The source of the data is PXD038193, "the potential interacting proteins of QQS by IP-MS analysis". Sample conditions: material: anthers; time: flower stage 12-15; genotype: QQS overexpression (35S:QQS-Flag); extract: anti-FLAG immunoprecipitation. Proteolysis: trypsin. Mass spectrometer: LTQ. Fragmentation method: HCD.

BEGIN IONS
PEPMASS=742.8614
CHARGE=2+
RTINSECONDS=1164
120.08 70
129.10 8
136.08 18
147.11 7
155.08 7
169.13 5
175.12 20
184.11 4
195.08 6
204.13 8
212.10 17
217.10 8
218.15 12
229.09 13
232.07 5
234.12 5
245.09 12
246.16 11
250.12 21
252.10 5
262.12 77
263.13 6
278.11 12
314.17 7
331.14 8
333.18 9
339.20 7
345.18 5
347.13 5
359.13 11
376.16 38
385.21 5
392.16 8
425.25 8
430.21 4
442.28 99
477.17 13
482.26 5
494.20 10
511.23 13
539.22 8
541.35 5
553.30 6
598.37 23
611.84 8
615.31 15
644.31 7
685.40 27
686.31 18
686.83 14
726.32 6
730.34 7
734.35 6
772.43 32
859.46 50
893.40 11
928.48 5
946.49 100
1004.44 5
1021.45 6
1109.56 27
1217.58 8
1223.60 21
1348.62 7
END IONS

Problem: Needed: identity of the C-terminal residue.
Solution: Arginine, i.e. R.

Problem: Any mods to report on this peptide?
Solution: No, none to report.

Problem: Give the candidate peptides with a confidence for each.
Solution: FNNYSSSSGVPVAR
ID confidence: 99%

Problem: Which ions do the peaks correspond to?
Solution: 175.12 y1, 246.16 y2, 442.28 y4, 541.35 y5, 598.37 y6, 685.40 y7, 772.43 y8, 859.46 y9, 946.49 y10, 1109.56 y11, 1223.60 y12, 262.12 b2, 376.16 b3, 539.22 b4, 425.25 y4-NH3, 928.48 y10-H2O, 245.09 b2-NH3, 359.13 b3-NH3, 234.12 a2, 511.23 a4, 734.35 parent-NH3^2, 229.09 int(NN), 250.12 int(NY-CO), 278.11 int(NY), 392.16 int(NNY), 120.08 imm F, 136.08 imm Y
Another precursor seems to contribute: NPGPVQYDGPGADAK/2 at m/z 743.35, with 147.11 y1, 212.10 b2, 218.15 y2, 333.18 y3, 615.31 y7, 730.34 y8, 893.40 y9, 1021.45 y10, 1217.58 y12